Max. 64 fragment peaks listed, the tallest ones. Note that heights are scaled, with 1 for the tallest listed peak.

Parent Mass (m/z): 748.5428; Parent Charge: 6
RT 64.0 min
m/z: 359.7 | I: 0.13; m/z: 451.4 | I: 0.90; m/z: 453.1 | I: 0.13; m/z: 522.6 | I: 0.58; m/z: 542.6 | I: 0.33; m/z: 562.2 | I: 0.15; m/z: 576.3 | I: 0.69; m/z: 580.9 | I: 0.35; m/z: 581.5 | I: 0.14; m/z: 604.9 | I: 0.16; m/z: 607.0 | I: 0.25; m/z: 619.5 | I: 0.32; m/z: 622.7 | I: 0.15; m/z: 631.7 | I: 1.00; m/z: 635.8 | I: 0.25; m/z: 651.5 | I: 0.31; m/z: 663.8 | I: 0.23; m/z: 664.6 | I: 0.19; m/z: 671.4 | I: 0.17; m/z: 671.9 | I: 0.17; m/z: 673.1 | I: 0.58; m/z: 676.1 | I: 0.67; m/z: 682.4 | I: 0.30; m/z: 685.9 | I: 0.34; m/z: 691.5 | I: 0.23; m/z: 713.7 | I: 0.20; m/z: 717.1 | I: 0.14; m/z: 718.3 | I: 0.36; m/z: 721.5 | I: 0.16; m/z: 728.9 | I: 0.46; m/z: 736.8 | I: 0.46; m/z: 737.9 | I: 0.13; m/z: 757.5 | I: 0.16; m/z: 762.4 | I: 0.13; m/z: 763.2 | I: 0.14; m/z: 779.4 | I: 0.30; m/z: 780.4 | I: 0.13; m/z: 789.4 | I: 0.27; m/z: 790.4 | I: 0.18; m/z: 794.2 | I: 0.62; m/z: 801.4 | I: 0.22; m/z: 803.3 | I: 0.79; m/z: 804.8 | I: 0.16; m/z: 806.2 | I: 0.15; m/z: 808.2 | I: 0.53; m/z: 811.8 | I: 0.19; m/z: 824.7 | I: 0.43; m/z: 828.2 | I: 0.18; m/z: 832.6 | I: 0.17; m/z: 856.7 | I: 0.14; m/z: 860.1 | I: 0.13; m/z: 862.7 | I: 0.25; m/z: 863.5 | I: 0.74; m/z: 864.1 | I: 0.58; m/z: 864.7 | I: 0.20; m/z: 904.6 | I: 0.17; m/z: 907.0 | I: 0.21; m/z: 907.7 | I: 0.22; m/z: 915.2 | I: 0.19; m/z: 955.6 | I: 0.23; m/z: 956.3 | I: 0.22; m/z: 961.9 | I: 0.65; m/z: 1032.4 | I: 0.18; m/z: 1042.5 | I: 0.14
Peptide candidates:
* [TMTpro]-QADVADQQTTELPAENGETENQSPASEEEK[TMTpro]EAK[TMTpro]: 99%
Modified residues: a TMTpro tag on the N-terminus, a TMTpro tag on K30 and a TMTpro tag on K33
Backbone bonds with an ion: 10 of 32
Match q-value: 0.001
Protein: Non-histone chromosomal protein HMG-14 (Hmgn1, P18608)
Order not shown by the fragments: Q1-D3, V4-A5, Q7-L12, P13-N16, G17-E28
Assignments: 451.4: y1, 522.6: y2, 542.6: y4(2+), 607.0: y5(2+), 619.5: b3, 651.5: y3, 789.4: b5, 824.7: y17(3+), 904.6: b6, 961.9: y21(3+)

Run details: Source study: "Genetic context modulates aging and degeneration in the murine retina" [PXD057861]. The sample was obtained from Mus musculus. Half retinas extracted in methanol:acetonitrile:water, protein pellets resolubilized, reduced, alkylated, trypsin digested, C18 cleaned, TMTpro 16-plex labelled with pooled carrier; nanoLC 180 min on Orbitrap Eclipse with FAIMS, SPS MS3 real-time search, positive mode. Sample conditions: material: retina; mixed conditions: nine mouse strains at 4, 12 and 18 months, both sexes, plus pooled carrier channel. For digestion, trypsin was used. MS instrument: Orbitrap Eclipse | fragmentation: CID. Expect fragment mass errors of up to 0.5 m/z.